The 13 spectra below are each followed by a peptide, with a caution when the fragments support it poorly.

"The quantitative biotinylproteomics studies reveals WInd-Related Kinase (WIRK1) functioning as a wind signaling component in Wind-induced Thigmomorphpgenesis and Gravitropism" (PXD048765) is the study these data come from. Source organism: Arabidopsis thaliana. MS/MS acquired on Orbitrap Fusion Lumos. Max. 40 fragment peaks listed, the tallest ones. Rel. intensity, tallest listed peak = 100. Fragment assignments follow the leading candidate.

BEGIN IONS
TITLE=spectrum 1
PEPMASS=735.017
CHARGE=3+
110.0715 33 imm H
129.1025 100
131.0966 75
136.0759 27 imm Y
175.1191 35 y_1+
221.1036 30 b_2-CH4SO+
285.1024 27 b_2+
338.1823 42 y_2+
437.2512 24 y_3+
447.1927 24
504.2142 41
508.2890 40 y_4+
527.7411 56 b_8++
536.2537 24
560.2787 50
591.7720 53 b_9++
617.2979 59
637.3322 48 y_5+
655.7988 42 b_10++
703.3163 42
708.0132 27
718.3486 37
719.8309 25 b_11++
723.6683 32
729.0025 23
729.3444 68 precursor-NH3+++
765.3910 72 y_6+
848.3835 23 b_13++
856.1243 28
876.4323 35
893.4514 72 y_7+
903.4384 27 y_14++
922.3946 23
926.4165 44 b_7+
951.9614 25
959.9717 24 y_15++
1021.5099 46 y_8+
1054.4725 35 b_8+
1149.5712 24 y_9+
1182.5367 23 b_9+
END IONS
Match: M(+15.99)HIRDQEQQQQQEAVYR (confident)
Mods: oxidation on M1 | Formula: C90H143N31O32S | Neutral mass: 2202.029 Da

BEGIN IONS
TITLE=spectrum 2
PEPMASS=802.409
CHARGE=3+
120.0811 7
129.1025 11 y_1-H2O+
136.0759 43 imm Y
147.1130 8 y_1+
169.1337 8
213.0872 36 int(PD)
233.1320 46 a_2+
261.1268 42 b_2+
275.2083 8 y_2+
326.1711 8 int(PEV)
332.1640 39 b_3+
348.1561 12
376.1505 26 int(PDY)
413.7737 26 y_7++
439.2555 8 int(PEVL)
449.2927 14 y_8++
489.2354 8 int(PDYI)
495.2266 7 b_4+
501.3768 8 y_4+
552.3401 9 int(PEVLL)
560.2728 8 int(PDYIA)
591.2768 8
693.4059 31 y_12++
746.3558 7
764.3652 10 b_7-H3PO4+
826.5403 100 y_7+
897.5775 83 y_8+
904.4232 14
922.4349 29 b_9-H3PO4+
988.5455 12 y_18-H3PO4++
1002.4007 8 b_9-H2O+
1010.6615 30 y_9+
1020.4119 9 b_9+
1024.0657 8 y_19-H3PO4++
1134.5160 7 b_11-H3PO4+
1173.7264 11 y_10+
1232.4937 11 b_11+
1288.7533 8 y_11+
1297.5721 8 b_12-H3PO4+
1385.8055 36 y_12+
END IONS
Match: M(+15.99)LAYS(+79.97)TVGTPDYIAPEVLLKK (tentative); else M(+15.99)LAYST(+79.97)VGTPDYIAPEVLLKK (doubtful); else M(+15.99)LAYSTVGT(+79.97)PDYIAPEVLLKK (doubtful)
Neutral mass: 2404.205 Da

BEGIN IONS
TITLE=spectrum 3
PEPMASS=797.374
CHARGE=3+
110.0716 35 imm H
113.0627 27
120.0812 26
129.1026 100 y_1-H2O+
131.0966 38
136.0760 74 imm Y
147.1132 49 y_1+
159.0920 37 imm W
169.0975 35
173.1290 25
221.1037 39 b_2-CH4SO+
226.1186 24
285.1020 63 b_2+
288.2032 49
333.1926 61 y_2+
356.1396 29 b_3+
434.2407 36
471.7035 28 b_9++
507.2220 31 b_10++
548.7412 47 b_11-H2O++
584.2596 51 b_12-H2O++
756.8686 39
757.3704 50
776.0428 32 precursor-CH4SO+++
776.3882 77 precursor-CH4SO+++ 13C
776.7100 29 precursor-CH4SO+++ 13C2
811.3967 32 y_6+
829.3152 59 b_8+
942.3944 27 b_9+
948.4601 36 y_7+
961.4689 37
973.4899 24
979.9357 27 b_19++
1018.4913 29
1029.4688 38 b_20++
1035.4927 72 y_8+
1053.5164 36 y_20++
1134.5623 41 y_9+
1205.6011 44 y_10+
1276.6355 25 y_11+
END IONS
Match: M(+15.99)HAEDASALATAAVSHSEYVWK (confident)
Mods: oxidation on M1 | Formula: C104H156N28O35S | Protein match: Protein SWOLLEN 1 (SWO1, F4JP43) | Protein positions: 1288-1309 | Species: Arabidopsis thaliana | Neutral mass: 2389.100 Da

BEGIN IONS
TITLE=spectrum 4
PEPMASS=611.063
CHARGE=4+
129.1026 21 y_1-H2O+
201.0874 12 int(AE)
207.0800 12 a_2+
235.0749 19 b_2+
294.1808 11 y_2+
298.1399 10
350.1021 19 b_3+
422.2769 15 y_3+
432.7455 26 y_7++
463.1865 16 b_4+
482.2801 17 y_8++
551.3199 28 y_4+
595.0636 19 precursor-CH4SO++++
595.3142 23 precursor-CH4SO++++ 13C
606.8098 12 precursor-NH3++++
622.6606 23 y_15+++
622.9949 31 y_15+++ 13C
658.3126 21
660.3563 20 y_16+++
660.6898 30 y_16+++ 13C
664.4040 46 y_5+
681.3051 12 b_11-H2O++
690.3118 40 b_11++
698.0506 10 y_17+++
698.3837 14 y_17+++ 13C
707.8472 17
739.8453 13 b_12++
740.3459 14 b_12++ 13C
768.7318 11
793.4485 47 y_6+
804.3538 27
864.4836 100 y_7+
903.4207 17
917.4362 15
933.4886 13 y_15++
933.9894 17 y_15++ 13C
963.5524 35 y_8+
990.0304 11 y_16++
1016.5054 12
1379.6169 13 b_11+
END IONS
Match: M(+15.99)SDLIYRPEEEVVAELEKFK (confident)
Mods: oxidation on M1 | Formula: C109H173N25O36S | Protein match: WD-40 repeat-containing protein MSI4 (MSI4, O22607) | Protein positions: 478-497 | Species: Arabidopsis thaliana | Neutral mass: 2440.223 Da

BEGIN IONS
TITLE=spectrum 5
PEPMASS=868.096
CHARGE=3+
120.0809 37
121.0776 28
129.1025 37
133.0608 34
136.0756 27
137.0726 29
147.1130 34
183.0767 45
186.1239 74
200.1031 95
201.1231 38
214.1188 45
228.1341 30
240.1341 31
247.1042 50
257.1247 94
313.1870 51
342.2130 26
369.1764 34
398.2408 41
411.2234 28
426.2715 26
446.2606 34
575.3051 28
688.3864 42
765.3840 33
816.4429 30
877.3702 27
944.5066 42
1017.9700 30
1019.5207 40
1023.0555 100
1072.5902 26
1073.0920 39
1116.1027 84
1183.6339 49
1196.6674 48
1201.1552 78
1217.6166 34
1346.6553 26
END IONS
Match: unassigned
Neutral mass: 2601.266 Da

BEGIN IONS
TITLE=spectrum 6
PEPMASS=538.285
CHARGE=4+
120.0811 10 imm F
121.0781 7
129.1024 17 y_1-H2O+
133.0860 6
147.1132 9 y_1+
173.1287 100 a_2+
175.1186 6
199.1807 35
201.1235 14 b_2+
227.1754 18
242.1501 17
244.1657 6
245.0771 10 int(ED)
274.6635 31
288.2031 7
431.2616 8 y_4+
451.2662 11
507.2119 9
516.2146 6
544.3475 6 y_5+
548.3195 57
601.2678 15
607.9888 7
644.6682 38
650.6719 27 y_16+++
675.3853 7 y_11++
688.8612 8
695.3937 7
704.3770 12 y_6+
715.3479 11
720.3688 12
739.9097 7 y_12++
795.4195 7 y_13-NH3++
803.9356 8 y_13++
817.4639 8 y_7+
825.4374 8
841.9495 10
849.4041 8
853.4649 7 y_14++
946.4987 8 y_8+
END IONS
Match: SIEDVQEKFKELC(+57.02)IGNLK (confident)
Mods: carbamidomethylation on C13 | Formula: C94H156N24O31S | Protein match: Methylenetetrahydrofolate reductase (NADH) 1 (MTHFR1, Q9SE60) | Protein positions: 390-407 | Species: Arabidopsis thaliana | Neutral mass: 2149.111 Da

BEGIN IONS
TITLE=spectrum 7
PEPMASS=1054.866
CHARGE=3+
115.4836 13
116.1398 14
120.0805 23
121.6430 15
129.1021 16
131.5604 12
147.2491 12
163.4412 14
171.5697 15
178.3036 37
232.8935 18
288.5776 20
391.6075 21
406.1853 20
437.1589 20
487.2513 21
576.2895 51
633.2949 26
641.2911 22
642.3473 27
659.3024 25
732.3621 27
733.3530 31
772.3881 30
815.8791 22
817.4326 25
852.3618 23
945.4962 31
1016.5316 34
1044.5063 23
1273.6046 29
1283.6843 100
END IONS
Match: not identified
Neutral mass: 3161.576 Da

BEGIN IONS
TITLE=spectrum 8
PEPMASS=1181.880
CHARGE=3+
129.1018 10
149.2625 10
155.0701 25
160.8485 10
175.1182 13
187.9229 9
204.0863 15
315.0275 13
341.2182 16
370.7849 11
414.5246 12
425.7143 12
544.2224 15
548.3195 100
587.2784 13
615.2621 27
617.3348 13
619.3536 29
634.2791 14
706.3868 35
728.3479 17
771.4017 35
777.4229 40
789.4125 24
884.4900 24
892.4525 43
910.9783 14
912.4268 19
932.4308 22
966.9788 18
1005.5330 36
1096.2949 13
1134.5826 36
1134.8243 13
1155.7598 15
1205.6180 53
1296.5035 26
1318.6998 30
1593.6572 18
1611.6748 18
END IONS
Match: unassigned
Neutral mass: 3542.618 Da

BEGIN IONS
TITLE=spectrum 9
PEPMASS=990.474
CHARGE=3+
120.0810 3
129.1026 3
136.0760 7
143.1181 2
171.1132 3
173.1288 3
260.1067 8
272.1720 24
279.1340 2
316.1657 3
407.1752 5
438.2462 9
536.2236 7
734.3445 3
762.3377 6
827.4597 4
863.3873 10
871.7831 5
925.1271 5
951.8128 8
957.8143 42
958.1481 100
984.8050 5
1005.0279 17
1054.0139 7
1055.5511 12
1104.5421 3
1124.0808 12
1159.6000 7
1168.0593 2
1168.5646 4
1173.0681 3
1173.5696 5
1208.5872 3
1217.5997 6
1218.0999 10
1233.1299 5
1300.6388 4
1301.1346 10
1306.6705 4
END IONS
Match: none found
Neutral mass: 2968.400 Da

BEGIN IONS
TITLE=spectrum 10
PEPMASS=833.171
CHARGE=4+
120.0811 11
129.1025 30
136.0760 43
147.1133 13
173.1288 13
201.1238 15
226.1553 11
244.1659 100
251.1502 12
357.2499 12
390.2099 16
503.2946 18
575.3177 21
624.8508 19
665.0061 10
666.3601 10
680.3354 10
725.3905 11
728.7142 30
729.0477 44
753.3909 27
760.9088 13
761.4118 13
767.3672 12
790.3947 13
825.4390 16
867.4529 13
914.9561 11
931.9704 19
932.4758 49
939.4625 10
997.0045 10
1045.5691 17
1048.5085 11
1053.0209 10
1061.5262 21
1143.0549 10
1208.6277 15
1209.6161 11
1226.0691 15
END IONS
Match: none found
Neutral mass: 3328.655 Da

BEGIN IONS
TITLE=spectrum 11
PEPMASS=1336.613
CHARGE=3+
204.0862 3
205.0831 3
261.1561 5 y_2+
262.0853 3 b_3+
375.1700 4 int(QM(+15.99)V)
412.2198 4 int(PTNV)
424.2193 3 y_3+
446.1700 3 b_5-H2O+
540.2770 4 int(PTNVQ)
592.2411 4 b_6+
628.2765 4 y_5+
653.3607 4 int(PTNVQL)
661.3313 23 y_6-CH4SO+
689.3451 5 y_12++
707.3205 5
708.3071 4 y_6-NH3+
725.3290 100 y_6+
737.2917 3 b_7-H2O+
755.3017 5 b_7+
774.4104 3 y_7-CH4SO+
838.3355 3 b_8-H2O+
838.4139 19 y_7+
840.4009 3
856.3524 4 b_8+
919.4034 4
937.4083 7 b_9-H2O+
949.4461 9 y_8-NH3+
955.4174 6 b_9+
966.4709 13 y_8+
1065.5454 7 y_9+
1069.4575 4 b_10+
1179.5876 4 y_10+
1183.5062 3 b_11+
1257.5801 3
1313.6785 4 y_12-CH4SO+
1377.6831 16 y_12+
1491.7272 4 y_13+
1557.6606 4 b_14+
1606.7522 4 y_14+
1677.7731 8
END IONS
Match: M(+15.99)GGTTQYTVNNQM(+15.99)VNATLM(+15.99)NIADNPTNVQLPGM(+15.99)YNK (confident)
Mods: oxidation on M1, oxidation on M13, oxidation on M19 and oxidation on M33 | Formula: C166H267N47O60S4 | Protein match: Ribulose bisphosphate carboxylase/oxygenase activase, chloroplastic (RCA, P10896) | Protein positions: 237-272 | Species: Arabidopsis thaliana | Neutral mass: 4006.817 Da

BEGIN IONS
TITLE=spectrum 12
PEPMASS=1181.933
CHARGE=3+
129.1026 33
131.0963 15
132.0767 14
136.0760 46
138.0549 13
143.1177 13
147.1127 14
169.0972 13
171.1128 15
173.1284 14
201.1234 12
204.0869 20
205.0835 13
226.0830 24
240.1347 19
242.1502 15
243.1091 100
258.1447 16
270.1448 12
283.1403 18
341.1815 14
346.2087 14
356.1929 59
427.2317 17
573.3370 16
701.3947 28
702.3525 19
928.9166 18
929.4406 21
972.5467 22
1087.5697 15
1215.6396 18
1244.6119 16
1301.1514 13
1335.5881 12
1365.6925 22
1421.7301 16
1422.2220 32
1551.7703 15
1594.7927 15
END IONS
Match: unknown
Neutral mass: 3542.777 Da

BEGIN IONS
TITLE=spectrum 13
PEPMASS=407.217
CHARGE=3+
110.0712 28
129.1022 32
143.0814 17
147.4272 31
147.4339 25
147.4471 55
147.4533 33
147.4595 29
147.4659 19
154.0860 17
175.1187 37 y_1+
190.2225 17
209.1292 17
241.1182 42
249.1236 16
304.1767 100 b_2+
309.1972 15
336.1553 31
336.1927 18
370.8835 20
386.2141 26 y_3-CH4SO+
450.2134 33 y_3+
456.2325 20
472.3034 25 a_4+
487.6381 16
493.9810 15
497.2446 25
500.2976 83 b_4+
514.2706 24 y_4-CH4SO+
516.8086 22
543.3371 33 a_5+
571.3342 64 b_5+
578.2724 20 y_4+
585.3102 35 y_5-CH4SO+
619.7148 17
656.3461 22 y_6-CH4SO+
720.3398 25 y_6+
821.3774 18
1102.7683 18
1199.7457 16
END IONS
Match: RFPVAAQM(+15.99)QR (confident)
Mods: oxidation on M8 | Formula: C52H86N18O14S | Neutral mass: 1218.629 Da